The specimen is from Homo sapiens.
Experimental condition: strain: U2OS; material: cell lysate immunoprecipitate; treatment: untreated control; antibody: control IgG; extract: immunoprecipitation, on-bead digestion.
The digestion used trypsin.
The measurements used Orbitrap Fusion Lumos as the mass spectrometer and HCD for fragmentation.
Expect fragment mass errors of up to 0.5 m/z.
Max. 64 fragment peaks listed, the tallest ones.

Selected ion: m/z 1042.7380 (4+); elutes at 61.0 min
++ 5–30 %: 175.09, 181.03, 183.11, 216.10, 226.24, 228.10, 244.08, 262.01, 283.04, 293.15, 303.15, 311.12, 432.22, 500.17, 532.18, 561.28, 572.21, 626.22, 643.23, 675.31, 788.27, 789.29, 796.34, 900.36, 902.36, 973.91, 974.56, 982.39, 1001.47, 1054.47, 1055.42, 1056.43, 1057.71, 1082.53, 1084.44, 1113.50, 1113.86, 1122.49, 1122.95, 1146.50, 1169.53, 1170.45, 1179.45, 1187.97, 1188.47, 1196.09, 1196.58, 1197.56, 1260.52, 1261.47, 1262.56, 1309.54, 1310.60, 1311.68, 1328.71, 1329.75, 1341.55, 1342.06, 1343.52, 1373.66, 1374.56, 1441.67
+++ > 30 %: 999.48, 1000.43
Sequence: LNESQAPKADN(deam)NFNKEQQNAFYEILNM(ox)PNLNEEQR
How sure: possible
Other possibilities: LNESQAPKADNNFNKEQQN(deam)AFYEILNM(ox)PNLNEEQR - unlikely; LNESQAPKADNNFN(deam)KEQQNAFYEILNM(ox)PNLNEEQR - unlikely; LNESQAPKADNN(deam)FNKEQQNAFYEILNM(ox)PNLNEEQR - unlikely
Neutral mass: 4166.923 Da
Peak identities under the best match: {"y1 +R": 175.09, "y2 +Q": 303.15, "y3 +E": 432.22, "y4 +E": 561.28, "y5 +N": 675.31, "y6 +L": 788.27, "y7 +N": 902.36, "y8 +P": 999.48, "y8²⁺": 500.17, "y9 +M(ox)": 1146.50, "y10 +N": 1260.52, "y11 +L": 1373.66, "y17²⁺": 1056.43, "b2 +LN": 228.10, "b5 +ESQ": 572.21, "b6 +A": 643.23, "b10": 1054.47, "b11 +N(deam)": 1169.53, "b23²⁺": 1342.06, "y8-NH3": 982.39, "b6-NH3": 626.22, "y6 isotope": 789.29, "y8 isotope": 1000.43, "b10 isotope": 1055.42, "b11 isotope": 1170.45, "y11 isotope": 1374.56}